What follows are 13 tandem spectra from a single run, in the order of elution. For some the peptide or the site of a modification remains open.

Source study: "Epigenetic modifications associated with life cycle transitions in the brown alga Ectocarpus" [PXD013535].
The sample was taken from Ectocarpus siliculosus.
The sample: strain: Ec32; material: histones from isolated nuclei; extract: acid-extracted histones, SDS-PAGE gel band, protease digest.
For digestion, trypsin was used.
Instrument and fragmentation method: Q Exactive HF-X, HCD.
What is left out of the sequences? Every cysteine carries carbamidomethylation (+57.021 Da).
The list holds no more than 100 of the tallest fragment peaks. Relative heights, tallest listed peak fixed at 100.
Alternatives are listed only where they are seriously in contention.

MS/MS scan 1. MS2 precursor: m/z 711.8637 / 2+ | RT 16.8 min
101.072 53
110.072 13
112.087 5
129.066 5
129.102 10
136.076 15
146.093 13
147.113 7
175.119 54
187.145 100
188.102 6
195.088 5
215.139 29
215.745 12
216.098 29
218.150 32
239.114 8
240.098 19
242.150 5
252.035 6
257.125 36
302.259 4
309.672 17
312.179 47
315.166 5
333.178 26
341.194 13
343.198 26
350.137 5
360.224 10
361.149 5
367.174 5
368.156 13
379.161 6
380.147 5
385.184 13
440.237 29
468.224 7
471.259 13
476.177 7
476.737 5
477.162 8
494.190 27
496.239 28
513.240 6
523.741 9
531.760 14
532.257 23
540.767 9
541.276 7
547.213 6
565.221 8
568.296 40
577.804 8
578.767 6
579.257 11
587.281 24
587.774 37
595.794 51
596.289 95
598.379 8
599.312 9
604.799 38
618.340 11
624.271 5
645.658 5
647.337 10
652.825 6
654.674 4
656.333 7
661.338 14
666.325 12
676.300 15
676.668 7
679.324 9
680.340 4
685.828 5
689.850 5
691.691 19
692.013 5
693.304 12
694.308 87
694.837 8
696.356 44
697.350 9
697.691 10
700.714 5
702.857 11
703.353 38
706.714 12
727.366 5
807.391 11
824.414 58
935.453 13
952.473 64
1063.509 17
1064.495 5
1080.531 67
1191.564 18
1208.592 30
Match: unknown

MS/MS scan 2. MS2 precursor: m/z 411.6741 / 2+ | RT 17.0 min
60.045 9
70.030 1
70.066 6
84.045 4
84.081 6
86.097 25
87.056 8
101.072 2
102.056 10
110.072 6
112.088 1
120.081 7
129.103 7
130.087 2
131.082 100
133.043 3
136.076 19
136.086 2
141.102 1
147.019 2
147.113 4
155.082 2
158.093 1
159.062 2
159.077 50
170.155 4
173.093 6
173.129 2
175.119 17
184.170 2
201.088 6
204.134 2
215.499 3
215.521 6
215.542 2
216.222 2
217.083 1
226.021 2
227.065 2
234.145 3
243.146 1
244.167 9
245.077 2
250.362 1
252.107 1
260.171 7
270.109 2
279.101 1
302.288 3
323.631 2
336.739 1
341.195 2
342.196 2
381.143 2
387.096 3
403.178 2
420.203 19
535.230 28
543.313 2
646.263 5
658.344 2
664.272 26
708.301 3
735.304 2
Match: not identified

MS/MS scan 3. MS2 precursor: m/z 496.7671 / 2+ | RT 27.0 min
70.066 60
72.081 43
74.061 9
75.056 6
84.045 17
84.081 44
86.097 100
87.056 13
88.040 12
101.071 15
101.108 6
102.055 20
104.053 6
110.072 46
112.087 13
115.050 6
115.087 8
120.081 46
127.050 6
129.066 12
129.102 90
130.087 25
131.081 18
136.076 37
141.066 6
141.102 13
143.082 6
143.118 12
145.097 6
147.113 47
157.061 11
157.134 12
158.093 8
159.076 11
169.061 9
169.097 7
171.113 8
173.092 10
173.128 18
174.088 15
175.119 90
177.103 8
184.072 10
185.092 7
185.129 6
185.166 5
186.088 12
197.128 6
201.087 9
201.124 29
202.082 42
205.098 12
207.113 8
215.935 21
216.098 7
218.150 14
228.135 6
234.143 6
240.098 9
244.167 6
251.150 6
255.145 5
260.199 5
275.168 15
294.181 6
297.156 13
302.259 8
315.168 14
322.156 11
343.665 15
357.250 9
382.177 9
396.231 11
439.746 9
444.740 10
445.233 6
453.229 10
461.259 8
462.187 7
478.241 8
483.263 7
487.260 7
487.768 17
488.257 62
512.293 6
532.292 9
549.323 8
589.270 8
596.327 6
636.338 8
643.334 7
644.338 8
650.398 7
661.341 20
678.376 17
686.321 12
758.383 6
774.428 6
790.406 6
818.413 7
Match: NSIEAFRR (0.70)
Fragment assignments: y1 +R 175.119; y4 +AFR 549.323; y4²⁺ 275.168; y5 +E 678.376; y6²⁺ +I 396.231; y7²⁺ +S 439.746; b2 +NS 202.082; b3 +I 315.168; b7 818.413; y1-NH3 158.093; y3-NH3 461.259; y4-NH3 532.292; y5-NH3 661.341; y6-NH3 774.428; b2-H2O 184.072; b3-H2O 297.156; a1 87.056; a2 174.088; parent-H2O²⁺ 487.768; parent-NH3²⁺ 488.257; immonium E-H2O 84.045; immonium L/I 86.097; immonium E 102.055; immonium R-NH3 112.087; immonium F 120.081

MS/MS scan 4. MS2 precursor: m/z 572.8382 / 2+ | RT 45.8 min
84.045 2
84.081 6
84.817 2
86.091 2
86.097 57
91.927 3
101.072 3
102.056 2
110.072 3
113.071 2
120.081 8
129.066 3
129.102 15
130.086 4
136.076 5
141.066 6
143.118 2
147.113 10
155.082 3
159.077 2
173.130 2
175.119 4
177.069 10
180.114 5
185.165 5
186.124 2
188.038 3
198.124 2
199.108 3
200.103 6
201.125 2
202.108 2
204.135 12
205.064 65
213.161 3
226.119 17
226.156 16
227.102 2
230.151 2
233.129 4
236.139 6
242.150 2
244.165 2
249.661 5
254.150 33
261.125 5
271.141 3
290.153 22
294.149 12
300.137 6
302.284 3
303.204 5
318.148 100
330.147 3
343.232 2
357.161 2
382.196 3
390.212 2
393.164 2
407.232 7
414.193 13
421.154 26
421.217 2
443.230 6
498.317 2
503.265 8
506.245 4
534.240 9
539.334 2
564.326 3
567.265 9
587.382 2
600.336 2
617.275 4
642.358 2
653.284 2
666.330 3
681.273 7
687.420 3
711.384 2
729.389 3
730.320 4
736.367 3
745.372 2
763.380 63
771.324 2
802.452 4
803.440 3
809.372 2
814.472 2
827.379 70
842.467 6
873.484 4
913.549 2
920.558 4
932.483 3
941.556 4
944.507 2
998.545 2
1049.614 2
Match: RTDGVLSIVGK (0.70)
Fragment assignments: y1 +K 147.113; y2 +G 204.135; y3 +V 303.204; b6 642.358; b7 +S 729.389; b8 +I 842.467; b9 +V 941.556; y1-H2O 129.102; y1-NH3 130.086; y2-H2O 186.124; b7-H2O 711.384; a9 913.549; parent-NH3²⁺ 564.326; immonium K-NH3 84.081; immonium L/I 86.097
Likely interfering peptide: M(ox)GIPYCIM(ox)K [z=2] - b2 205.064; y2 294.149; b3 318.148; y3 407.232; y4 567.265; y6 827.379

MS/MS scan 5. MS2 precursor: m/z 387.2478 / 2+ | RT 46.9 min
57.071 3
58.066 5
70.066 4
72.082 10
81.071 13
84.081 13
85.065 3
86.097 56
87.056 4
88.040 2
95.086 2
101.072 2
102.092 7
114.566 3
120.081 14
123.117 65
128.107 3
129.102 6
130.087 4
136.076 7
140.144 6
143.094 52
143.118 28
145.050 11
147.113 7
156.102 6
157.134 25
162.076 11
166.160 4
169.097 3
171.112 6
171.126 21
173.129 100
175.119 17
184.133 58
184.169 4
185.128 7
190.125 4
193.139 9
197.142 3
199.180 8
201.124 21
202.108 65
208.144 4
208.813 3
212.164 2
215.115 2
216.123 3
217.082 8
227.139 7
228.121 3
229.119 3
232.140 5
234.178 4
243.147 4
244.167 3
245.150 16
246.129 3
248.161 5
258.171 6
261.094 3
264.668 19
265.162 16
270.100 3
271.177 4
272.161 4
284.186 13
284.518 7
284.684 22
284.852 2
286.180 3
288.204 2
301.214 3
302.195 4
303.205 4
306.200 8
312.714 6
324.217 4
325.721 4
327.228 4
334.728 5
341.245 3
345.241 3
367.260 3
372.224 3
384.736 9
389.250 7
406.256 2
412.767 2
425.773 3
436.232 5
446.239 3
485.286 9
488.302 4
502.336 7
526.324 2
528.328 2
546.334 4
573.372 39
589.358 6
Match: SIALTIR (0.60)
Fragment assignments: y1 +R 175.119; y2 +I 288.204; y3 +T 389.250; y4 +L 502.336; y5 +A 573.372; b2 +SI 201.124; b3 +A 272.161; y2-NH3 271.177; y3-NH3 372.224; y6-H2O²⁺ 334.728; a2 173.129; a3 244.167; immonium L/I 86.097

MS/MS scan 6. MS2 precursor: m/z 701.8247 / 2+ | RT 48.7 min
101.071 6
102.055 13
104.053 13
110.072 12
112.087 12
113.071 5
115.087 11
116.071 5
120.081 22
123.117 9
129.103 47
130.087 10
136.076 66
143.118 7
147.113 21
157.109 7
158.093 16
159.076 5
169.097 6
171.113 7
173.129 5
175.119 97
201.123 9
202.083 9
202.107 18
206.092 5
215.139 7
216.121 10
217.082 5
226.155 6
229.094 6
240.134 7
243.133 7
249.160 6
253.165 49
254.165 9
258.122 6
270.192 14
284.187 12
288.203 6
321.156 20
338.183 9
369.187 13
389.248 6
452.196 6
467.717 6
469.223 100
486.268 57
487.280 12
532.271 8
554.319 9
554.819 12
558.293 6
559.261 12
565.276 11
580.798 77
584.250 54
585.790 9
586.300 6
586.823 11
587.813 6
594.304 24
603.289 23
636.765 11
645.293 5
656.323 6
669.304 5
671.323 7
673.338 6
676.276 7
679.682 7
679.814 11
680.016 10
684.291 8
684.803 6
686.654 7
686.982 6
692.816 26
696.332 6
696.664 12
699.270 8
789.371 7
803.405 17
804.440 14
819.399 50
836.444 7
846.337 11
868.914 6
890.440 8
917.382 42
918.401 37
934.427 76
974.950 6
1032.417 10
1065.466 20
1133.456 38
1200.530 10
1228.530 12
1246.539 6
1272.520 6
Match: MSTETIRDMYR (0.25)
Fragment assignments: y1 +R 175.119; y2 +Y 338.183; y3 +M 469.223; y4 +D 584.250; b7 819.399; b8 +D 934.427; b8²⁺ 467.717; b9 +M 1065.466; b10 +Y 1228.530; y1-H2O 157.109; y1-NH3 158.093; y2-NH3 321.156; y3-NH3 452.196; b6-H2O 645.293; a10 1200.530; parent-H2O²⁺ 692.816; internal-TIRD 486.268; immonium E 102.055; immonium M 104.053; immonium R-NH3 112.087; immonium Y 136.076

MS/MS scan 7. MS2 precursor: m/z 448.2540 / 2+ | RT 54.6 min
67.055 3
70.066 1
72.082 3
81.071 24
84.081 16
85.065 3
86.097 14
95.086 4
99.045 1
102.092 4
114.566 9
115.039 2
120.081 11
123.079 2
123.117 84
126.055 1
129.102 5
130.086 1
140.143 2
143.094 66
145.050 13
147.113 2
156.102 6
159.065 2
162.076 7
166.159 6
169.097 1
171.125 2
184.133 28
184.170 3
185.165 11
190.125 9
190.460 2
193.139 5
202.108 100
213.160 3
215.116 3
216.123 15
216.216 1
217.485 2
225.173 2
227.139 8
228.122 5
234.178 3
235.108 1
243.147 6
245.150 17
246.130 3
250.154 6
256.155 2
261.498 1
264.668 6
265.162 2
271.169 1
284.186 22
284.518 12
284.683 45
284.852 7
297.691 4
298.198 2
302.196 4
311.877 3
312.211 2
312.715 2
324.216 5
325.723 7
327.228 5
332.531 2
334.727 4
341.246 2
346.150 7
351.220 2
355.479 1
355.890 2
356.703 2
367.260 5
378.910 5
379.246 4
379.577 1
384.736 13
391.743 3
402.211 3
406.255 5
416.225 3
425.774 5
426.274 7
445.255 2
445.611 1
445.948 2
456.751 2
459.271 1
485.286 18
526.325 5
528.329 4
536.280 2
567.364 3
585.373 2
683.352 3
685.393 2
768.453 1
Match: no reliable match

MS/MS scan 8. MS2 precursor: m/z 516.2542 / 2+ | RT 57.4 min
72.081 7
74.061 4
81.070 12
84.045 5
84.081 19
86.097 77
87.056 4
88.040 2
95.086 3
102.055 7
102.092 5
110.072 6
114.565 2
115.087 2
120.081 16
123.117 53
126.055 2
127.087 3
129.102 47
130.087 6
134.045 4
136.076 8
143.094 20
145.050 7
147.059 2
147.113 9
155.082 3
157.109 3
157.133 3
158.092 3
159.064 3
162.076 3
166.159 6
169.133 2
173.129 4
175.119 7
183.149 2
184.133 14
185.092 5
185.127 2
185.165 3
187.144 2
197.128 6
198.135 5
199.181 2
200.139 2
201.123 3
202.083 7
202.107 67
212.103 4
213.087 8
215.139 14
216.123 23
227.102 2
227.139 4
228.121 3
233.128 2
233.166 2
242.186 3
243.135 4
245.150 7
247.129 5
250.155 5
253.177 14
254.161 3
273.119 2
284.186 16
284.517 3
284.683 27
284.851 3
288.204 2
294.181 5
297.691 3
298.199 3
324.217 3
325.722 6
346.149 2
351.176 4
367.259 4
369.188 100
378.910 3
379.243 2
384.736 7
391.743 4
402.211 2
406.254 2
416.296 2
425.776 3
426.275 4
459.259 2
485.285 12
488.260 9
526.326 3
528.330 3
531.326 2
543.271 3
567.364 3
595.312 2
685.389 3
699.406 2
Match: none found

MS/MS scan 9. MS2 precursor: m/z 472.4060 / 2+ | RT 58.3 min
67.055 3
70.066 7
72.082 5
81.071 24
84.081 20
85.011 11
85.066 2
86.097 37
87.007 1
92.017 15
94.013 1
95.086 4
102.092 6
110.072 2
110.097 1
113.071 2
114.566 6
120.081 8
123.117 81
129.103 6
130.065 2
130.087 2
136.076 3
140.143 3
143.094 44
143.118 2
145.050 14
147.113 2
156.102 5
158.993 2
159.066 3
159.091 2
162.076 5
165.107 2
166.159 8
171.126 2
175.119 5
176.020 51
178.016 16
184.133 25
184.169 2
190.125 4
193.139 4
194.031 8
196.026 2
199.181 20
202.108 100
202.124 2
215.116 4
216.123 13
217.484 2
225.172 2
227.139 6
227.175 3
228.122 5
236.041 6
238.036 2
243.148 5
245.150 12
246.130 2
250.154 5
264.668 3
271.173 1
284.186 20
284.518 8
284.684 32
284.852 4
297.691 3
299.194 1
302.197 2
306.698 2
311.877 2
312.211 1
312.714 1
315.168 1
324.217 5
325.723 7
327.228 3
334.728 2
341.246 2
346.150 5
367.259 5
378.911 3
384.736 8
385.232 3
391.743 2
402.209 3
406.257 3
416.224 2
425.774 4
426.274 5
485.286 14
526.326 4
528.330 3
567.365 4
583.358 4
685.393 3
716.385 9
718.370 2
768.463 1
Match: no confident match

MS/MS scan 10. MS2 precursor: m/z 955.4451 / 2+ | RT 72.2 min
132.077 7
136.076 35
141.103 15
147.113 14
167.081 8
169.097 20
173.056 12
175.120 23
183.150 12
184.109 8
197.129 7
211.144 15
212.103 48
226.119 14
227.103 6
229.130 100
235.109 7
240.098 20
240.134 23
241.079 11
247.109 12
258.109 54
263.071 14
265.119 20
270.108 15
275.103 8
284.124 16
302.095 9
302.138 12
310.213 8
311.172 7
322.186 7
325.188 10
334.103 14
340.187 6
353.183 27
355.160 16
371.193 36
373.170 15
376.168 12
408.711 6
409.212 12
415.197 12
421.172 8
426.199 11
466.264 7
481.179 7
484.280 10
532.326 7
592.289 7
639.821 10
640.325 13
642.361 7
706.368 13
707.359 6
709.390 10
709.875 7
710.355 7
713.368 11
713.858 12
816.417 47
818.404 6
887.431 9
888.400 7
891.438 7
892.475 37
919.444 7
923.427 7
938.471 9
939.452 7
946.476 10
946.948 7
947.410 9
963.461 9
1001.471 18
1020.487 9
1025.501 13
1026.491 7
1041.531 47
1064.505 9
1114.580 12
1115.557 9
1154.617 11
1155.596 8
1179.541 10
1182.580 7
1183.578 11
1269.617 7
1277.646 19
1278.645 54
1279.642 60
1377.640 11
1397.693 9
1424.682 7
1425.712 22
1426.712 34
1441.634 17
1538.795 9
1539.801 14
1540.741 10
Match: no confident match

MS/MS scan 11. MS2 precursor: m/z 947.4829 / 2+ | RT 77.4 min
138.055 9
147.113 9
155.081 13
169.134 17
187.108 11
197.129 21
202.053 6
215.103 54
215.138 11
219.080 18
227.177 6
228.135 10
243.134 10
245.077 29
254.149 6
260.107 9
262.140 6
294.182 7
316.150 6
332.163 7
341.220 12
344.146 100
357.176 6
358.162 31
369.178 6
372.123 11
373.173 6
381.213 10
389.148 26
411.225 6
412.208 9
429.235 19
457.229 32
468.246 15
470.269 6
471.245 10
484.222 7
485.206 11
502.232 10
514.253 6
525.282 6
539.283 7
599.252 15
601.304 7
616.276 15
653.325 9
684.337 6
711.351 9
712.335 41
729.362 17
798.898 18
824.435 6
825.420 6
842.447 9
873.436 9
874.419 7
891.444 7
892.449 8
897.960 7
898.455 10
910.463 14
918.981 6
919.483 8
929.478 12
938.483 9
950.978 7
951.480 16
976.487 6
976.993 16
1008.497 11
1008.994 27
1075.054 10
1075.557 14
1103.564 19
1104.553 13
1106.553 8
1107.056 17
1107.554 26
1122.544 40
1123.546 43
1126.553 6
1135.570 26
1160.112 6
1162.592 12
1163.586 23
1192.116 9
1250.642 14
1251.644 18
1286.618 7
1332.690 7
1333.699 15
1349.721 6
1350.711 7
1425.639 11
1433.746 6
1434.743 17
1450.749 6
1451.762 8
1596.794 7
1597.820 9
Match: no confident match

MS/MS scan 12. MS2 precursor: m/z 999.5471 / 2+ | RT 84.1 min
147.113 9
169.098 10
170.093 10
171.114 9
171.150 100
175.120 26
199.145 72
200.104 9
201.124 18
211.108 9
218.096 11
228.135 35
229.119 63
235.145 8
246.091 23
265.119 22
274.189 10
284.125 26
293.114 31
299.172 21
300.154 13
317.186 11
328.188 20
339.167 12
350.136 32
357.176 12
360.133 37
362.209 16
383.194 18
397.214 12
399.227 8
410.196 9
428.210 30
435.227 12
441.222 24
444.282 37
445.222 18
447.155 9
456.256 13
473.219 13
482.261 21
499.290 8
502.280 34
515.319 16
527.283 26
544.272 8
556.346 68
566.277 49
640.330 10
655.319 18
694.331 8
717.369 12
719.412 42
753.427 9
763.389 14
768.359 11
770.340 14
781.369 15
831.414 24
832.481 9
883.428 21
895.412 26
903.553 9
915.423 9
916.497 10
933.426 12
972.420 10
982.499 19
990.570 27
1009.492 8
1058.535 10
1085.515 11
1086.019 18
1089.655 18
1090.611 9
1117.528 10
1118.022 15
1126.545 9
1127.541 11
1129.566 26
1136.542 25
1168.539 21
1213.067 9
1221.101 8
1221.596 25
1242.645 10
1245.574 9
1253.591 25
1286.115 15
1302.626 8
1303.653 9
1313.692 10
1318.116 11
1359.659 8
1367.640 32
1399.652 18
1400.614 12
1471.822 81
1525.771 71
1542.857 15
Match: VEVQAPADVVSAIYPALQK (0.95)
Calculated mass: 1997.0833 Da; Backbone bonds with an ion: 8 of 18; Protein's organism: Ectocarpus siliculosus; Residues whose order the peaks leave open: V1-E2, P6-V10, S11-I13, P15-Q18
Fragment assignments: y1 +K 147.113; y5 556.346; y6 +Y 719.412; y9 +SAI 990.570; y14 1471.822; y15 +A 1542.857; b2 +VE 229.119; b3 +V 328.188; b5 +QA 527.283; b2-H2O 211.108; a2 201.124; a5 499.290
Likely interfering peptide: NMGGLPDALFVIDVDHER [z=2] - y1 175.120; b2 246.091; b4 360.133; y3 441.222; b5 473.219; y5 655.319; y6 770.340; y7 883.428; y8 982.499; y9 1129.566; y10 1242.645; y11 1313.692; y13 1525.771

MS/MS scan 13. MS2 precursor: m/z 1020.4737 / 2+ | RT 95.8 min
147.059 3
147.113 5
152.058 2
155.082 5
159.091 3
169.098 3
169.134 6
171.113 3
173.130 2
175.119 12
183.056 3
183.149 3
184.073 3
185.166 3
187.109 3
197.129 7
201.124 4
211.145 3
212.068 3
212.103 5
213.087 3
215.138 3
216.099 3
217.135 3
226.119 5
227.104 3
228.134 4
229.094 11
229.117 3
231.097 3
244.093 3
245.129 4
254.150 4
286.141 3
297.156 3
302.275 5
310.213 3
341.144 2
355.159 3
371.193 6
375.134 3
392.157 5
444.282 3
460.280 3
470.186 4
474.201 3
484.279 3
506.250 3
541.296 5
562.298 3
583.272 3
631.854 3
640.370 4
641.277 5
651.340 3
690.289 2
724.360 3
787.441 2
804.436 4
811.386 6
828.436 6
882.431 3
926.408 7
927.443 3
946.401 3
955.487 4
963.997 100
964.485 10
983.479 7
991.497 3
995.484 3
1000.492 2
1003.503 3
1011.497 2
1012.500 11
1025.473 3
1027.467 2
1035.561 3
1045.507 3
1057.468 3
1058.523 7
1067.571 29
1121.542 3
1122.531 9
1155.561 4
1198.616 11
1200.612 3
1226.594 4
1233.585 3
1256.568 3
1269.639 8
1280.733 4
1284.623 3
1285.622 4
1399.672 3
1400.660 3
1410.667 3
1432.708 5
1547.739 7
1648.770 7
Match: NNYTDYAMPFMIQYLR (0.95)
Calculated mass: 2038.9281 Da; Backbone bonds with an ion: 8 of 15; Protein's organism: Ectocarpus siliculosus; Residues whose order the peaks leave open: P9-L15
Fragment assignments: y1 +R 175.119; y8 1067.571; y9 +M 1198.616; y10 +A 1269.639; y11 +Y 1432.708; y12 +D 1547.739; y13 +T 1648.770; b2 +NN 229.094; b3 +Y 392.157; y4-NH3 562.298; b2-NH3 212.068; b3-NH3 375.134